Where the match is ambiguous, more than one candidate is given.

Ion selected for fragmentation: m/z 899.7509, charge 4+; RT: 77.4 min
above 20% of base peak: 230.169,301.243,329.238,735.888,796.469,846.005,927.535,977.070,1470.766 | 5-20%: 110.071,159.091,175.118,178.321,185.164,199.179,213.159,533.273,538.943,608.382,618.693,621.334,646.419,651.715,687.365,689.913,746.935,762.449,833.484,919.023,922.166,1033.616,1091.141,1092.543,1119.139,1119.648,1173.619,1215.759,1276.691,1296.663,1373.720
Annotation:
imm H 110.071
imm W 159.091
y(1) 175.118
a(2) 185.164
b(2) 213.159
intact tag 230.169
y(6)^2+ 608.382
y(11)^3+ 618.693
y(3) 646.419
y(12)^3+ 651.715
y(7)^2+ 689.913
y(8)^2+ 746.935
b(7) 762.449
y(9)^2+ 796.469
b(8) 833.484
y(10)^2+ 846.005
y(11)-NH3^2+ 919.023
y(11)^2+ 927.535
y(12)^2+ 977.070
y(13)^2+ 1033.616
y(15)^2+ 1119.139
y(15)^2+ isotope 1119.648
b(12) 1173.619
y(6) 1215.759
Interpretation: LVEGILHAPDAGWGNLVYVVNYPK(+229.16)DNK(+229.16)R 99%
Calculated mass: 3594.9717 Da | Mass error: +0.8 ppm | Share of listed intensity explained: 49% | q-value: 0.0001 | Taxon: Homo sapiens | Order taken from the database: L1-V2, E3-H7, P9-G12, G14-N15, P23-D25, N26-K27

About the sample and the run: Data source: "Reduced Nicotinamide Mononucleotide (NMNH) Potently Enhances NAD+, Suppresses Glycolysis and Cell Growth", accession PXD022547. Sampled organism(s): Homo sapiens. Sample conditions: material: cultured cells. Peptides were generated by digestion with trypsin. Measured on Orbitrap Fusion Lumos (HCD).